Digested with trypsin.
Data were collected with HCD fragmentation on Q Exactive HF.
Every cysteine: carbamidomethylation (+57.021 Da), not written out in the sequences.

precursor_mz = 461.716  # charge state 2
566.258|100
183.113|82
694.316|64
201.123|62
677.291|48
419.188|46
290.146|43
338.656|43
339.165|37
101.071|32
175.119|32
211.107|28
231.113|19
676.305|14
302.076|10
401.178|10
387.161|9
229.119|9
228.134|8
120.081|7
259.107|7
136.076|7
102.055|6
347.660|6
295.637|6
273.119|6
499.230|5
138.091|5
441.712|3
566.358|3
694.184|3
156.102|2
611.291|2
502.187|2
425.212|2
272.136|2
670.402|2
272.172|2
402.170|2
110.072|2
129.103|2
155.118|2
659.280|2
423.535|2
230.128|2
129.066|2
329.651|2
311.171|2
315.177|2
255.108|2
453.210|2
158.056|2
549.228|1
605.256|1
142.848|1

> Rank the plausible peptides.
  EVQFEDR 0.99

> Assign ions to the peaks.
y1 +R	175.119
y2 +D	290.146
y3 +E	419.188
y4 +F	566.258
y5 +Q	694.316
y5^2	347.660
b2 +EV	229.119
y2-18	272.136
y2-17	273.119
y3-18	401.178
y4-17	549.228
y5-18	676.305
y5-17	677.291
y5-18^2	338.656
b2-18	211.107
b3-18	339.165
a1	102.055
a2	201.123
int VQ	228.134
imm(Q)	101.071
imm(F)	120.081

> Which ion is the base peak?
m/z 566.258 is identified as y4, representing the last 4 residues (FEDR), charge 1+.

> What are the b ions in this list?
b2.

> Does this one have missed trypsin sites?
None were missed.

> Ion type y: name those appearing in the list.
y1, y2, y3, y4 and y5.